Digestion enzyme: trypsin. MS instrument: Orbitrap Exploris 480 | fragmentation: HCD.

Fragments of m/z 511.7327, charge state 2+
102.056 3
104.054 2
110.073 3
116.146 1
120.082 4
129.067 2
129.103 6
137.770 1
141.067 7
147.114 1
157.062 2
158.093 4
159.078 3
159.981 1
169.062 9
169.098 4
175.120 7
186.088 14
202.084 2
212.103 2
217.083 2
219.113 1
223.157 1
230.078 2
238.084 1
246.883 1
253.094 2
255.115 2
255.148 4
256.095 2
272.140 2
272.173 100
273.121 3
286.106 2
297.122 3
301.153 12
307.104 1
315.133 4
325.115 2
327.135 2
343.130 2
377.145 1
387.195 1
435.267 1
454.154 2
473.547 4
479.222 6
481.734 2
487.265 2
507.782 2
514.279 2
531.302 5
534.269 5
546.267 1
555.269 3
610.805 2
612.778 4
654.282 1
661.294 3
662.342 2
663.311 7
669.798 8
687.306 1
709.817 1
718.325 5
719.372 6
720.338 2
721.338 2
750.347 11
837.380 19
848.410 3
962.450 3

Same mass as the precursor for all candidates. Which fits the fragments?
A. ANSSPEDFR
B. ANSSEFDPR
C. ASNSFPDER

Option B, ANSSEFDPR. The b and y ions that match come to 6 for A, 9 for B and 5 for C.

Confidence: very high
What each peak is:
* 175.120 = y1
* 272.173 = y2
* 387.195 = y3
* 534.269 = y4
* 663.311 = y5
* 750.347 = y6
* 837.380 = y7
* 186.088 = b2
* 273.121 = b3
* 255.148 = y2-NH3
* 169.062 = b2-NH3
* 256.095 = b3-NH3
* 343.130 = b4-NH3
* 158.093 = a2
* 202.084 = int(NS)
* 217.083 = int(SE)
* 102.056 = imm E
* 120.082 = imm F